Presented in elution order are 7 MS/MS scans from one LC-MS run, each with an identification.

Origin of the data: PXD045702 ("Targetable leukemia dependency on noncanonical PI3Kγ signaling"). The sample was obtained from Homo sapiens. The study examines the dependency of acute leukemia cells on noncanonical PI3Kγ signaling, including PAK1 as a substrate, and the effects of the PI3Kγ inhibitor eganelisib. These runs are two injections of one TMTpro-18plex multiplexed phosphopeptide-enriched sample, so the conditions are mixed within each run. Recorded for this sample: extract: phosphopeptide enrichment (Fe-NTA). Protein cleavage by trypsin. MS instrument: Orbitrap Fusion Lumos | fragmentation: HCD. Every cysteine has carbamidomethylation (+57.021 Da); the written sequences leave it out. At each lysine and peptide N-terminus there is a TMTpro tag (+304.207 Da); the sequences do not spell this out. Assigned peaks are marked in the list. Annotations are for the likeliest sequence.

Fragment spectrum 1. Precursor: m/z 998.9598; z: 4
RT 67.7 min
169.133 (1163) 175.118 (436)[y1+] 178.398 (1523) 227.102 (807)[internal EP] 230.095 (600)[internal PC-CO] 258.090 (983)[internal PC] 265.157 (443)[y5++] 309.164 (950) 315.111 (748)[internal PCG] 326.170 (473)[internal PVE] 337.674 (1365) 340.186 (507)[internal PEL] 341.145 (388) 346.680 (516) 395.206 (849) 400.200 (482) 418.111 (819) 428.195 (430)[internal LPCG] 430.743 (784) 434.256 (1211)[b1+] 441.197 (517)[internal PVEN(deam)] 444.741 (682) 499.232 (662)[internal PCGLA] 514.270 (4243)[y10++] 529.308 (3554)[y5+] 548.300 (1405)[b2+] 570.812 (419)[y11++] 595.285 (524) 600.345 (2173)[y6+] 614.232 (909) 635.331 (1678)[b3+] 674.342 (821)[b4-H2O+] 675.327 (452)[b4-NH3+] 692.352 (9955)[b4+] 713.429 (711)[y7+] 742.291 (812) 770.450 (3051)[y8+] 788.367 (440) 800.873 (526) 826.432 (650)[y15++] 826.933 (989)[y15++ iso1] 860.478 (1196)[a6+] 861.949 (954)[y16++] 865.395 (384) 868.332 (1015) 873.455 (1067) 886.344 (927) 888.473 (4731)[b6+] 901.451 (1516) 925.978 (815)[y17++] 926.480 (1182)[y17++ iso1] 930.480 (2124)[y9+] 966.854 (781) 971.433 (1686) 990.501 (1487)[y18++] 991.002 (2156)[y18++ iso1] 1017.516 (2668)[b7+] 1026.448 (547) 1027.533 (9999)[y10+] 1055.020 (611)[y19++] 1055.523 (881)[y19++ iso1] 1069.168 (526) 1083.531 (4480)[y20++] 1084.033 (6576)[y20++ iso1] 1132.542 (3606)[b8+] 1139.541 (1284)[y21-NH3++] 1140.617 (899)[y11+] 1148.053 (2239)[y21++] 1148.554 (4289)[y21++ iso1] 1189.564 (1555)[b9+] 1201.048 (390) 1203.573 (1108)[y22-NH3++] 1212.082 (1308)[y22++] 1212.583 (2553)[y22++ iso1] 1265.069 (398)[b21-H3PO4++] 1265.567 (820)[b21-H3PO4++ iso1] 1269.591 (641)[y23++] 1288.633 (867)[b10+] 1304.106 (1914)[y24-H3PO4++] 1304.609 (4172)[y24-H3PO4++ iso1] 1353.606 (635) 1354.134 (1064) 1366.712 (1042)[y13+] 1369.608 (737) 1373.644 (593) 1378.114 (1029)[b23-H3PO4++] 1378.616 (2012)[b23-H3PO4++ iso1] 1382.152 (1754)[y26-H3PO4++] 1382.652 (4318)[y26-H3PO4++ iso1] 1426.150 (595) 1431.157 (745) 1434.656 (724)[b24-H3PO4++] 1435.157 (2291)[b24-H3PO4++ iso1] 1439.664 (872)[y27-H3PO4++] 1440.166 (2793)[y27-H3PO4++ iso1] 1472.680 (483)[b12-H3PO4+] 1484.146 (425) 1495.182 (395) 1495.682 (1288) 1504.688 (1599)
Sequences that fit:
- ENSGPVEN(deam)GVS(ph)DQEGEEQAREPELPCGLAPAVSR	good, 90%
Measured neutral mass: 3991.810 Da

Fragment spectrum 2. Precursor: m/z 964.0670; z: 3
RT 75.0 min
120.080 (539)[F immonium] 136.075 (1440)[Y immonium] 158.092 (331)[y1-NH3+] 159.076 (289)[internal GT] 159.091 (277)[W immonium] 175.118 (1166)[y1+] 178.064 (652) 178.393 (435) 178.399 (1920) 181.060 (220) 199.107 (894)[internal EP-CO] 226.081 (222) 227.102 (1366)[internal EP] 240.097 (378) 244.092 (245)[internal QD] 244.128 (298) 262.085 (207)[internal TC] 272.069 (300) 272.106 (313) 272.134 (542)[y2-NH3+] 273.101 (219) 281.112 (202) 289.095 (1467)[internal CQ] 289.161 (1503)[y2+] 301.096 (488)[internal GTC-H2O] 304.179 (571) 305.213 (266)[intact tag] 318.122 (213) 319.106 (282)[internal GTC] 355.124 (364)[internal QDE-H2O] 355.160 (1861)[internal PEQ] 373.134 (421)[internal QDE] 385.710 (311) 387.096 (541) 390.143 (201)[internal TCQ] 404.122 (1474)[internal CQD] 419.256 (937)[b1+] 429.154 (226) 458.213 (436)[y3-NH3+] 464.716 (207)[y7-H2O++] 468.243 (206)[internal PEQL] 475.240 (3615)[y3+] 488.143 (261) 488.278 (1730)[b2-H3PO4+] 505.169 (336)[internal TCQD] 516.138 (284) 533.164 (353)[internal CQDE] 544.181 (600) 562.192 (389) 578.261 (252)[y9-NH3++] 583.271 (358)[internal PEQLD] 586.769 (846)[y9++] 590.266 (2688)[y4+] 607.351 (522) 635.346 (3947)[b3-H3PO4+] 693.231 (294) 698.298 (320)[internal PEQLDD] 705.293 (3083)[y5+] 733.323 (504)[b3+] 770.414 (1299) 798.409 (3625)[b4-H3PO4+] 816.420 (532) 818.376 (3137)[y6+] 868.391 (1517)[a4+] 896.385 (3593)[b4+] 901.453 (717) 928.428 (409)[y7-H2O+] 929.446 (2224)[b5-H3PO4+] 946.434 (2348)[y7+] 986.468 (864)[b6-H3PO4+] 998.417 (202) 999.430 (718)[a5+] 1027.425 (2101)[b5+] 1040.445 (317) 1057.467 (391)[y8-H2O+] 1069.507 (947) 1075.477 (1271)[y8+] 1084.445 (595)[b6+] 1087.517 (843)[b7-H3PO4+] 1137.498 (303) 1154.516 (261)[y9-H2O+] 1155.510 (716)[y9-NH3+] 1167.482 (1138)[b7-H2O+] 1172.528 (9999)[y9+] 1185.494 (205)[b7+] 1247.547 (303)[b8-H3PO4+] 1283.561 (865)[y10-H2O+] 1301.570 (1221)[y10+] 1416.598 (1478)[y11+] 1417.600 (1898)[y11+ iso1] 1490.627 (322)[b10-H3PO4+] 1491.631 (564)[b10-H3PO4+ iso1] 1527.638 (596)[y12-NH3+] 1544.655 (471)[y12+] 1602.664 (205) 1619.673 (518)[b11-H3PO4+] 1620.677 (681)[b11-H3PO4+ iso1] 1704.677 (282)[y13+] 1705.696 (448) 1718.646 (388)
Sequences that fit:
- NS(ph)FYMGTCQDEPEQLDDWNR with an M+1 precursor	firm, 99%
Measured neutral mass: 2889.179 Da (M+1 peak)

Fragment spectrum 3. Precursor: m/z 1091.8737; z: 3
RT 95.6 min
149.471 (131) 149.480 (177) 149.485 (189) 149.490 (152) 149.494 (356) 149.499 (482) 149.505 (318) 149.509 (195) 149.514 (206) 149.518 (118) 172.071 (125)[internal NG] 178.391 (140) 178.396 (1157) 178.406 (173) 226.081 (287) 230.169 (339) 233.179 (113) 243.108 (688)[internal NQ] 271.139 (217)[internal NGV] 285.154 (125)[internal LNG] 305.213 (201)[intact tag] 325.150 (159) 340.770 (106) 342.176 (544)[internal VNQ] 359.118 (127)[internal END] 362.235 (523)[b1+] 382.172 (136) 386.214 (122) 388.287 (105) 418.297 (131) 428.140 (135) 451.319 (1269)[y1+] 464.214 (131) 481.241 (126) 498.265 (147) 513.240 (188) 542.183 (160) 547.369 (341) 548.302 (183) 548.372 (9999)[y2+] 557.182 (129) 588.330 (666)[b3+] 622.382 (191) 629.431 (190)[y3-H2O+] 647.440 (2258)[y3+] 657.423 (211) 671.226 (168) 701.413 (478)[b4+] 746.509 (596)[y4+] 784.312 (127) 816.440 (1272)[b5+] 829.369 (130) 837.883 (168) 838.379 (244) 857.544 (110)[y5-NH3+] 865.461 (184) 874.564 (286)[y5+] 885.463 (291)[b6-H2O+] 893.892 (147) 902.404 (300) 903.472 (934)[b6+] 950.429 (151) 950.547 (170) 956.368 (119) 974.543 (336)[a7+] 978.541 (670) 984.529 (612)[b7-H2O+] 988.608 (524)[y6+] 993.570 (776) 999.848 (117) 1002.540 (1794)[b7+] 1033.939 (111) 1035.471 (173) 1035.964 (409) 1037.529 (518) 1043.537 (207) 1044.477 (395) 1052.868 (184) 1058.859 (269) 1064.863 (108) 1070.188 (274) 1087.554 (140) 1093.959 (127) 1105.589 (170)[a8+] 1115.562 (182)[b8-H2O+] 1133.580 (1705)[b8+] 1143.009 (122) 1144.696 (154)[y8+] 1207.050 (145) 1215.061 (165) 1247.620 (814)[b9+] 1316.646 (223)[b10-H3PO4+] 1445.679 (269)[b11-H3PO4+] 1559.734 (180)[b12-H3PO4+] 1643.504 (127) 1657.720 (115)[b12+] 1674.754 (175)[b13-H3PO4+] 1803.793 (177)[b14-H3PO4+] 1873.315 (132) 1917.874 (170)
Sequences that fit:
- GPELDSVMNS(ph)ENDELNGVNQVVPK with an M+1 precursor	firm, 98%
Measured neutral mass: 3272.599 Da (M+1 peak)

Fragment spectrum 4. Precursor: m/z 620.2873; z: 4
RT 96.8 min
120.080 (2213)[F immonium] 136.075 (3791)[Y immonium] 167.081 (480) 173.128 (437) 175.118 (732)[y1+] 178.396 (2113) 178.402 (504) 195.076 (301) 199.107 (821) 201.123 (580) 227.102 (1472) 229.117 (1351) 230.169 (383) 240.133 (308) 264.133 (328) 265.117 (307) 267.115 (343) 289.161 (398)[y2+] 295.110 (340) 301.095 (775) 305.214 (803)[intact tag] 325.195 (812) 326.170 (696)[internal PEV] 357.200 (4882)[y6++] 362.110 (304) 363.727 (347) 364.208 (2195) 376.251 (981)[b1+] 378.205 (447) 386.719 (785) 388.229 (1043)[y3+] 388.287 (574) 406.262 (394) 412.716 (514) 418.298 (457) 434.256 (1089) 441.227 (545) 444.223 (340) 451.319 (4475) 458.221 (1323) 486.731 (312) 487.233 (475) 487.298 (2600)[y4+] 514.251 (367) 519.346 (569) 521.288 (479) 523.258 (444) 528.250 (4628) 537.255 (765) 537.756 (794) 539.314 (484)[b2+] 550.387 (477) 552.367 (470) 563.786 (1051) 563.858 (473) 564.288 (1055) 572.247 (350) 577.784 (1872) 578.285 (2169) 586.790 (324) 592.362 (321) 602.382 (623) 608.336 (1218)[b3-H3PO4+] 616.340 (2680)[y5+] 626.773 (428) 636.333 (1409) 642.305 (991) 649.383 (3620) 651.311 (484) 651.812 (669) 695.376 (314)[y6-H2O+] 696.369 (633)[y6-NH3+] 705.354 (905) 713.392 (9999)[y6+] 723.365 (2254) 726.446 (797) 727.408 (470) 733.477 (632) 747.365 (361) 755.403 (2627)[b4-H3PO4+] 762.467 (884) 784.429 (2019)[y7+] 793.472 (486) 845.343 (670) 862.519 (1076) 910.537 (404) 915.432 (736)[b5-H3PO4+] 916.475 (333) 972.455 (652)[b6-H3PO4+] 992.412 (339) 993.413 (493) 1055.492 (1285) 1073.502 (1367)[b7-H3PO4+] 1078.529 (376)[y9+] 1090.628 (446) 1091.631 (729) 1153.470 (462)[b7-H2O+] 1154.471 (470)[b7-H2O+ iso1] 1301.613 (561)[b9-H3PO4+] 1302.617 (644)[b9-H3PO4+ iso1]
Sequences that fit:
- AYS(ph)FCGTVEYMAPEVVNR with an M+1 precursor	firm, 99%
Measured neutral mass: 2477.120 Da (M+1 peak)

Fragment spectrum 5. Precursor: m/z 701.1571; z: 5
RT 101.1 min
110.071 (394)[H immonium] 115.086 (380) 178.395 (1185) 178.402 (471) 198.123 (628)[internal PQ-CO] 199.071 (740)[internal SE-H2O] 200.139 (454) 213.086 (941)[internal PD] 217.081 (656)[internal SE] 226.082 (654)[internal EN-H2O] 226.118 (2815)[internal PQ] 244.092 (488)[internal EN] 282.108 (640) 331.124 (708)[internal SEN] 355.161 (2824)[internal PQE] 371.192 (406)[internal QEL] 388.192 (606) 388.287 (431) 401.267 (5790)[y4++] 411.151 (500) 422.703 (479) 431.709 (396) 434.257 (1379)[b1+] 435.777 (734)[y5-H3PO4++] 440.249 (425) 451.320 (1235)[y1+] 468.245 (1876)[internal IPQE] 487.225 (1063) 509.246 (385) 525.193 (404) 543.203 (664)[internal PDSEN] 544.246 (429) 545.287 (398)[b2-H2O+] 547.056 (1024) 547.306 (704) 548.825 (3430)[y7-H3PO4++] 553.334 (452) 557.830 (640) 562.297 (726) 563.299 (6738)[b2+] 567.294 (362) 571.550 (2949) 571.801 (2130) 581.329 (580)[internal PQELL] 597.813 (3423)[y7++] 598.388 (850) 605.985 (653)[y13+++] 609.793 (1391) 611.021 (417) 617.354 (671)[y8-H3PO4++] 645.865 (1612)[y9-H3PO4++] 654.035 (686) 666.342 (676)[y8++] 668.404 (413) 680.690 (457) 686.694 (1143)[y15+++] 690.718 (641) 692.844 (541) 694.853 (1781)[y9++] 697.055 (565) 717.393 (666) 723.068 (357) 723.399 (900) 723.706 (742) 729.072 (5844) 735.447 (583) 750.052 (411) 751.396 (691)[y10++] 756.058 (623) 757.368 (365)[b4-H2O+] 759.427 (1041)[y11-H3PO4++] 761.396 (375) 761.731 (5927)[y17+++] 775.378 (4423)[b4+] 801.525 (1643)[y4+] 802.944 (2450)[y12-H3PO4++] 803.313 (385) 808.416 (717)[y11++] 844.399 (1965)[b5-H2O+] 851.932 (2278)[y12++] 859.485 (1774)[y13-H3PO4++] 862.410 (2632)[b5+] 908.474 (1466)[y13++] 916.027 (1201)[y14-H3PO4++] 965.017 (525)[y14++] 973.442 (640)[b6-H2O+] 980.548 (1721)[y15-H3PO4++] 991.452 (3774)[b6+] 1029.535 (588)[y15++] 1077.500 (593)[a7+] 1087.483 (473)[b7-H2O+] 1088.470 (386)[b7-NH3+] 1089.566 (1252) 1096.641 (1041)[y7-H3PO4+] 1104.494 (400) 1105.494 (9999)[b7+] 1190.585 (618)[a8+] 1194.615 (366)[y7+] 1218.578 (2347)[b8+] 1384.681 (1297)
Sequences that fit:
- EEPDSENIPQELLSNLGHPES(ph)PPRK with an M+1 precursor	firm, 98%
Measured neutral mass: 3500.749 Da (M+1 peak)

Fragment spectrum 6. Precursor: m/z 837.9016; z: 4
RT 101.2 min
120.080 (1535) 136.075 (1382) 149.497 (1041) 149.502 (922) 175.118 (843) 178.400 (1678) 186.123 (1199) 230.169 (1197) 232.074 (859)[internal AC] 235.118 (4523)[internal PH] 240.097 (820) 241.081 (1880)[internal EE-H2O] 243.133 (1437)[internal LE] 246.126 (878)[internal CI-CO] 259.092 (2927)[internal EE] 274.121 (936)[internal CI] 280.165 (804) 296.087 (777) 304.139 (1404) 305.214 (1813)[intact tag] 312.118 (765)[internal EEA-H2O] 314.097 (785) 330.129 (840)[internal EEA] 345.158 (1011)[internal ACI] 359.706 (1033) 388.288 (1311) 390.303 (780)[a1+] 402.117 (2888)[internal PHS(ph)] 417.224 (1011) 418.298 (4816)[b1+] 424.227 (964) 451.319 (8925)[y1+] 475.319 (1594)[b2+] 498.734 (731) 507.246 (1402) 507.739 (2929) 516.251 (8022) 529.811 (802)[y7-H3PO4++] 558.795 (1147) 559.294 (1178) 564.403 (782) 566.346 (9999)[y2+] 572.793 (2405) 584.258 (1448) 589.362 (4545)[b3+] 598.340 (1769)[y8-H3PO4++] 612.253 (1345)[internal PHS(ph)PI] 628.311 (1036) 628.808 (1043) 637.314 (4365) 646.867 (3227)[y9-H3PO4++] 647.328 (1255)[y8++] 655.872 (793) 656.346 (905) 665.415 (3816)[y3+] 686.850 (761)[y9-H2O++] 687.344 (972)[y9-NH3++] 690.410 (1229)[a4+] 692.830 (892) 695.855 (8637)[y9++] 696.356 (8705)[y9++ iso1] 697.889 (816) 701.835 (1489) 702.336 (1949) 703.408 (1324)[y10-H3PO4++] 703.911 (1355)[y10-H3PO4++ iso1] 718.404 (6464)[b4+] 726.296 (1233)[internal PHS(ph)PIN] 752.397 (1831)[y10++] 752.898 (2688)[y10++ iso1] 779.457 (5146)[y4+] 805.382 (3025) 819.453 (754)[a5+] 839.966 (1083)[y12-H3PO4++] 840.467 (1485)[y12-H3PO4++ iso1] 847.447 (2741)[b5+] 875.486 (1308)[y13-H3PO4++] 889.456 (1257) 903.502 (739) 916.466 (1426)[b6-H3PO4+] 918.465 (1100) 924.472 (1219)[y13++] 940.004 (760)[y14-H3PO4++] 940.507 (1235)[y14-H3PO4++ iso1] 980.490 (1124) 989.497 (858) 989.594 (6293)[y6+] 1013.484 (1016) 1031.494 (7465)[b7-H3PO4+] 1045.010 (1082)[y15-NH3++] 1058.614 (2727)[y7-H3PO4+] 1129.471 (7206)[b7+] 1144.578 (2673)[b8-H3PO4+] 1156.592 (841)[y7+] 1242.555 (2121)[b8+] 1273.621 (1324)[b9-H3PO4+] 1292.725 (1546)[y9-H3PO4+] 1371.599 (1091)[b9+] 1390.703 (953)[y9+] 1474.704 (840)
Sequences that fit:
- IGNEES(ph)DLEEACILPHS(ph)PINVDK with an M+1 precursor	firm, 99%
Measured neutral mass: 3347.577 Da (M+1 peak)

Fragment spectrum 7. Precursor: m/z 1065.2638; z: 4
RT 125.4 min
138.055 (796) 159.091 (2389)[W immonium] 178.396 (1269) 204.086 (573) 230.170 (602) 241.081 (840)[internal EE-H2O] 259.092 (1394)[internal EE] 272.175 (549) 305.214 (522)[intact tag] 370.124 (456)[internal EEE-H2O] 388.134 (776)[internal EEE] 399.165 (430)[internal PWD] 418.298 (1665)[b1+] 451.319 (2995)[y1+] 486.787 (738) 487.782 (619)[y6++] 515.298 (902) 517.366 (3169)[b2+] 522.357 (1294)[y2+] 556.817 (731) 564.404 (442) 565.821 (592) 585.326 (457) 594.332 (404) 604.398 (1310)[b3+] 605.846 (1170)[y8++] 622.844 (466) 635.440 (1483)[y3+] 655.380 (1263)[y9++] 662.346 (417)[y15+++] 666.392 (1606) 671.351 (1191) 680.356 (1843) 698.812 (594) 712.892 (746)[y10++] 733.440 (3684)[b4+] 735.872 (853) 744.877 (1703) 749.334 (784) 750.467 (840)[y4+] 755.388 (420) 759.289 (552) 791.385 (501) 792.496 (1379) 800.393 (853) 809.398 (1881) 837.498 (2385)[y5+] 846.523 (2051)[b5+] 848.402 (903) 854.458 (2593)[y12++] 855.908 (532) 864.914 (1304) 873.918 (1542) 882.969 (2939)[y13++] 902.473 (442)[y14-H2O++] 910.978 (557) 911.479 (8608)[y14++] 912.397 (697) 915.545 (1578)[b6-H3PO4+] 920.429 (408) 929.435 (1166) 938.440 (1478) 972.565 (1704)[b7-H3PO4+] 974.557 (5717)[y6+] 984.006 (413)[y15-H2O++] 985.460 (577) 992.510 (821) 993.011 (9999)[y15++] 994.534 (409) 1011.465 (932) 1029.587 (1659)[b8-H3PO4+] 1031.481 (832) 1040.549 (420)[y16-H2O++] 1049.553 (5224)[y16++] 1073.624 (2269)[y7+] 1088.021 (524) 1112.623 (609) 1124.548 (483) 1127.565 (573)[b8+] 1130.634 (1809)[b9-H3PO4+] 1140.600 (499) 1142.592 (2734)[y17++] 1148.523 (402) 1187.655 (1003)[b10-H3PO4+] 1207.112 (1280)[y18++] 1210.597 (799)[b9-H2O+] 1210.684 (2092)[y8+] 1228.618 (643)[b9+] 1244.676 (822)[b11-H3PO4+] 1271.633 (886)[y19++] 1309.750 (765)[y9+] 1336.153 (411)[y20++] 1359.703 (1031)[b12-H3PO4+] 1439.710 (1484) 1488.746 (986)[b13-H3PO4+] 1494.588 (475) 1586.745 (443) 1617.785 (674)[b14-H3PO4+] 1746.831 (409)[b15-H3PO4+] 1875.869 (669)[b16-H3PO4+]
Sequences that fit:
- LVSELS(ph)GGTGGDEEEEWLYGGPWDVHVHSDLAK with an M+1 precursor	firm, 99%
Measured neutral mass: 4257.026 Da (M+1 peak)